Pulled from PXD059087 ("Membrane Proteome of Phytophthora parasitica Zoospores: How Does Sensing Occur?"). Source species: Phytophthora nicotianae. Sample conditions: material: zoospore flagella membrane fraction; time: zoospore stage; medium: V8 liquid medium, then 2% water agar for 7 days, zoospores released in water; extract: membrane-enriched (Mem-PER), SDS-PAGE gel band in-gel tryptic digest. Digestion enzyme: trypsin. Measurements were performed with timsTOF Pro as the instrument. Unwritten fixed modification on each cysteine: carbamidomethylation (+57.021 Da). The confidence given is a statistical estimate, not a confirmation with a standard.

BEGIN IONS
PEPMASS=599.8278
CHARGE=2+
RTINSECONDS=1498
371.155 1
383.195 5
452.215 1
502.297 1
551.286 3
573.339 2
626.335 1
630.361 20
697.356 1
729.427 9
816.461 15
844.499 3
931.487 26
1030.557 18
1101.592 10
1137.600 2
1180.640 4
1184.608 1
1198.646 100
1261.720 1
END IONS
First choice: PAVDSVGALVDR (confident, 99%)
Formula: C51H87N15O18 | Precursor mass error: +4.7 ppm | Cleavages seen: 8 of 11 | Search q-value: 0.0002 | Order taken from the database: L9-R12
Interpreted peaks:
ion	m/z
b4	383.20
b5-H2O	452.22
y4	502.30
b6-H2O	551.29
y5	573.34
y6	630.36
b8	697.36
y7	729.43
y8	816.46
y9	931.49
y10	1030.56
y11	1101.59
parent	1198.65